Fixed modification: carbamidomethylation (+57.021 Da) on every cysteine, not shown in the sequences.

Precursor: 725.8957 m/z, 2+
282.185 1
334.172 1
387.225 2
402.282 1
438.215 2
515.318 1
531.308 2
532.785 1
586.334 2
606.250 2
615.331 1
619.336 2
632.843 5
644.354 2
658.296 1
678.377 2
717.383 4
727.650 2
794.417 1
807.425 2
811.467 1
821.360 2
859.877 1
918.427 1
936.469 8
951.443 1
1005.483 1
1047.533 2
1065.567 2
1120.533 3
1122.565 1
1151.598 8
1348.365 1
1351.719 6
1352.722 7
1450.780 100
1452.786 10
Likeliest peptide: VSLSKEEFEALAK (confident)
Calculated mass: 1449.7715 Da
Precursor mass error: +3.7 ppm
Share of listed intensity explained: 81%
Cleavages seen: 9 of 12
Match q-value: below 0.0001
Species: Flavobacterium johnsoniae
Precursor neutral mass: 1449.777 Da
Labelled peaks: 531.308 y5, 678.377 y6, 807.425 y7, 936.469 y8, 532.785 y9(2+), 1151.598 y10, 632.843 y11(2+), 1351.719 y12, 387.225 b4, 515.318 b5, 644.354 b6, 1120.533 b10, 1047.533 y9-NH3, 282.185 b3-H2O, 717.383 precursor-NH3(2+), 1450.780 precursor, 1352.722 y12 isotope

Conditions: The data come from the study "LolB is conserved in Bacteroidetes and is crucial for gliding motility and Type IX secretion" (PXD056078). Organism: Flavobacterium johnsoniae. Protein cleavage by trypsin. Data acquired on timsTOF Pro.